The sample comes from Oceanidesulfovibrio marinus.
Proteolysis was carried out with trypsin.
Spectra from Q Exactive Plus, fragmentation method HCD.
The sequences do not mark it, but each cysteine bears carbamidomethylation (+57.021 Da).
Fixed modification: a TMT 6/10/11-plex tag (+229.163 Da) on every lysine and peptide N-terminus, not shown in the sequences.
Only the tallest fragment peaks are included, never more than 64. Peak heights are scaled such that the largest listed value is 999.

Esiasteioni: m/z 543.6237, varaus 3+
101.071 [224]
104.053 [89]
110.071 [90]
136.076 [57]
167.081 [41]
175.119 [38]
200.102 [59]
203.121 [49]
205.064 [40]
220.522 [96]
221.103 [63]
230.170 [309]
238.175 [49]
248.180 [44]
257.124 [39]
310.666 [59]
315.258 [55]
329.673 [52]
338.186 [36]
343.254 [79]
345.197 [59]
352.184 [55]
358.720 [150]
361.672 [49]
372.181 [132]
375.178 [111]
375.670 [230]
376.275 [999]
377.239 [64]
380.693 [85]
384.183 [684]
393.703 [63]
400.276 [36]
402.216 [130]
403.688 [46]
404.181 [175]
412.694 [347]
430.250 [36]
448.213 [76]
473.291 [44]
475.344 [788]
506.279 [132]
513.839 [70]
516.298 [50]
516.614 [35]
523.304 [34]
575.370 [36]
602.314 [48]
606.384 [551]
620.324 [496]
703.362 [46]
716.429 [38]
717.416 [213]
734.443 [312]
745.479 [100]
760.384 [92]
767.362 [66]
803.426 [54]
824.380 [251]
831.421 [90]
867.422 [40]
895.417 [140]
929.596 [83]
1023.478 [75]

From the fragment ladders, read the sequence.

Precursor record: m/z 543.6237 | charge 3+ | neutral mass 1627.849 Da.

y-ion series, C-terminus onward, starting at 19.018 (water plus a proton):
y1 376.275: +357.257 = K(+229.16)
y2 475.344: +99.069 = V
y3 606.384: +131.040 = M
y4 734.443: +128.059 = Q
The last y ion falls 894.41 short of MH+, which corresponds to an open gap

Beginning at a proton (1.007), read the b ions from the N-terminus:
b1 377.239: +376.232 = F with the terminal +229.16
b2 506.279: +129.040 = E
b3 620.324: +114.045 = N
b4 767.362: +147.038 = M(+15.99)
b5 824.380: +57.018 = G
b6 895.417: +71.037 = A
b7 1023.478: +128.061 = Q
Delta mass, final b ion to full peptide (MH+ minus water): 587.37 = an open gap

For the matched peptide, FENM[Oxidation]GAQMVK, the calculated mass is 1627.847 Da.

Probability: 0.99
Explained peaks:
  376.28 y1
  475.34 y2
  238.18 y2++
  606.38 y3
  734.44 y4
  377.24 b1
  506.28 b2
  620.32 b3
  767.36 b4
  824.38 b5
  895.42 b6
  1023.48 b7
  716.43 y4-H2O
  717.42 y4-NH3
  602.31 b3-H2O
  703.36 b4-CH4SO
  760.38 b5-CH4SO
  831.42 b6-CH4SO
  867.42 a6
  200.10 int AQ
  205.06 int M[Oxidation]G
  257.12 int GAQ
  101.07 immonium Q
  104.05 immonium M
  230.17 whole tag